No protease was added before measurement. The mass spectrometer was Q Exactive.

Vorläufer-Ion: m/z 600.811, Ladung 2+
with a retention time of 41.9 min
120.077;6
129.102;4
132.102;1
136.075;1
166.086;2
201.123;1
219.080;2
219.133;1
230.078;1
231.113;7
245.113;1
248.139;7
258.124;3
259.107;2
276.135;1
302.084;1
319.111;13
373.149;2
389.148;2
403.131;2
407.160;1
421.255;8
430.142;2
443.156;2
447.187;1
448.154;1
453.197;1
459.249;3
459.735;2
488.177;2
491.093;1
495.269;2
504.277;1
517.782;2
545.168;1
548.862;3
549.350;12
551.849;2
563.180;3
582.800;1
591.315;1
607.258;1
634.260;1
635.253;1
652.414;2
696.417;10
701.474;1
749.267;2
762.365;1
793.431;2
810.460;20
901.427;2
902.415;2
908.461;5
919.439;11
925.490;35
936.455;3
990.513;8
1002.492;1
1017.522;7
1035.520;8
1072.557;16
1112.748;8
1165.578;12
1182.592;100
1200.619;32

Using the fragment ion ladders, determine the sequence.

The neutral mass is 1199.607 Da for the 2+ precursor at m/z 600.811.

y ladder, starting at 19.018 for water plus a proton, read from the C-terminus:
y1 166.086: +147.068 = F
y3 421.255: +255.169 = tentatively R + V, order unknown
y4 549.350: +128.095 = K
y5 696.417: +147.067 = F
y6 810.460: +114.043 = N
y7 925.490: +115.030 = D
y8 1072.557: +147.067 = F
Remainder from the last y ion to MH+: 128.06 = Q

The b-ion series, read from the N-terminus, with a start of 1.007 (one proton):
b2 276.135: +275.128 = tentatively F + Q, or K + M(+15.99), order unknown
b? 936.455: +660.320 = a stretch that the mass alone does not identify
Last b ion to whole peptide (MH+, less water): 246.15 = tentatively F + V, order unknown

Between the cleavages of b 936.455 and y 421.255, by the precursor mass: 156.09 = R
Between the cleavages of b 936.455 and y 166.086, by the precursor mass: 99.08 = V

Peptide matched to the spectrum: QFDNFKRVF, computed mass 1199.609 Da.

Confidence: 0.99
Fragment assignments: 925.490 = y7 | 1200.619 = parent | 810.460 = y6 | 1072.557 = y8 | 549.350 = y4 | 919.439 = b7-NH3 | 696.417 = y5 | 421.255 = y3 | 1017.522 = b8-H2O | 248.139 = a2 | 908.461 = y7-NH3 | 936.455 = b7 | 258.124 = b2-H2O | 166.086 = y1 | 459.735 = b7-H2O 2+ | 259.107 = b2-NH3 | 793.431 = y6-NH3 | 488.177 = b4-NH3 | 373.149 = b3-H2O | 635.253 = b5-NH3 | 634.260 = b5-H2O | 276.135 = b2 | 762.365 = b6-H2O